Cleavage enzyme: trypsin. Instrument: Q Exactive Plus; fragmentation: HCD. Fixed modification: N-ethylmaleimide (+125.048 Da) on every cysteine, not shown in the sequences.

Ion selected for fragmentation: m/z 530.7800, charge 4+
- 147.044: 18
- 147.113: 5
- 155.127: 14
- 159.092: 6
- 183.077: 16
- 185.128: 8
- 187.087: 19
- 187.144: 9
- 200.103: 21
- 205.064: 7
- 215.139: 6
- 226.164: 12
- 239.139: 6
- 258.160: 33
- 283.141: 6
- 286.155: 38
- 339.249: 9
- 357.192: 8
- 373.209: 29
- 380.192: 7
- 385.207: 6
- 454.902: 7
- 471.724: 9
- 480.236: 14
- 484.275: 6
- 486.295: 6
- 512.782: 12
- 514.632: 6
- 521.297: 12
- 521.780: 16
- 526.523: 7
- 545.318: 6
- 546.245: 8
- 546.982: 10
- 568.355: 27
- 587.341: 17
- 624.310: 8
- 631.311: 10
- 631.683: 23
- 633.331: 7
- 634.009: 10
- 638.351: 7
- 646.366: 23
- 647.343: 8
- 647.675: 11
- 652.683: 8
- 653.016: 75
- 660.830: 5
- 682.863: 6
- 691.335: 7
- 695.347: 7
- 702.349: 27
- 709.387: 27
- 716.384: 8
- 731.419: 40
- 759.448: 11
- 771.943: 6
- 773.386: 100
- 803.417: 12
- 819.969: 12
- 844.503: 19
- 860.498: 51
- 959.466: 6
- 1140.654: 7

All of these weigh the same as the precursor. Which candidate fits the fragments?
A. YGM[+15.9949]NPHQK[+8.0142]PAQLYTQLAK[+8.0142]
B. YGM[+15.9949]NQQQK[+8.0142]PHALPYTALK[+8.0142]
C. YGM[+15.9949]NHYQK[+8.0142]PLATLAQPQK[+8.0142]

Answer: A
Matched ions (b and y): 13 for A, 6 for B and 5 for C.

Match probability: 99%
Fragment ions: y1 at 155.127, y2 at 226.164, y3 at 339.249, y5 at 568.355, y6 at 731.419, y7 at 844.503, y10 at 1140.654, y13^3 at 514.632, y14^2 at 819.969, y14^3 at 546.982, y16^3 at 634.009, y17^3 at 653.016, b12^2 at 695.347, p-17^4 at 526.523